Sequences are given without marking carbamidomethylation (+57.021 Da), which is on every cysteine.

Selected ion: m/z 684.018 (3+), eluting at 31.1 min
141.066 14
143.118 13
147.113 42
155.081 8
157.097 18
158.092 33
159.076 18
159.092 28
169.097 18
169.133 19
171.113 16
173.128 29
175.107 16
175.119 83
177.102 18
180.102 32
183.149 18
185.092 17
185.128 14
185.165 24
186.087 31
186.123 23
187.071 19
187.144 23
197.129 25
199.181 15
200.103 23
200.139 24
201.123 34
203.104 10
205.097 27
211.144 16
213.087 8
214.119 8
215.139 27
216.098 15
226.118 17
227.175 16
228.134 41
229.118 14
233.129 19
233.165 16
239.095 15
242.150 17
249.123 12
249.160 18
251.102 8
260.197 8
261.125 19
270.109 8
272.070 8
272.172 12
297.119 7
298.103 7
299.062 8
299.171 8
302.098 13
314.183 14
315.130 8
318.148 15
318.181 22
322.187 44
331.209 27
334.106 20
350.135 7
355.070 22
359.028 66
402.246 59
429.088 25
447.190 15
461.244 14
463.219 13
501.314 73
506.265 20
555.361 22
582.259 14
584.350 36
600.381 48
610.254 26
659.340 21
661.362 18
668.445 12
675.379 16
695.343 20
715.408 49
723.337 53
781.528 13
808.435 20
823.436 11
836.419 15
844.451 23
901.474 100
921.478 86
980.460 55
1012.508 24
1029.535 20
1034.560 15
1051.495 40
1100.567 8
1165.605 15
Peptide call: LM[Oxidation]GEYLINAQGEDVVAGVR (very high)
Monoisotopic mass: 2049.0201 Da
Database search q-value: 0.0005
Observed mass: 2049.032 Da
Order not fixed by the main ion series: L1-M2, G17-V18
Fragment matches: 175.119 is y(1)+; 331.209 is y(3)+; 402.246 is y(4)+; 501.314 is y(5)+; 600.381 is y(6)+; 715.408 is y(7)+; 844.451 is y(8)+; 901.474 is y(9)+; 1029.535 is y(10)+; 1100.567 is y(11)+; 261.125 is b(2)+; 318.148 is b(3)+; 447.190 is b(4)+; 610.254 is b(5)+; 723.337 is b(6)+; 836.419 is b(7)+; 158.092 is y(1)-NH3+; 314.183 is y(3)-NH3+; 1012.508 is y(10)-NH3+; 506.265 is y(10)-H2O++; 197.129 is b(2)-CH4SO+; 659.340 is b(6)-CH4SO+; 233.129 is a(2)+; 582.259 is a(5)+; 695.343 is a(6)+; 228.134 is int. VAG; 297.119 is int. QGE-H2O; 299.171 is int. INA; 302.098 is int. GED; 315.130 is int. QGE; 334.106 is int. M[Oxidation]GE; 350.135 is int. GEY; 463.219 is int. GEYL

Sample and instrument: The sample was digested using trypsin. Measured on Q Exactive (HCD).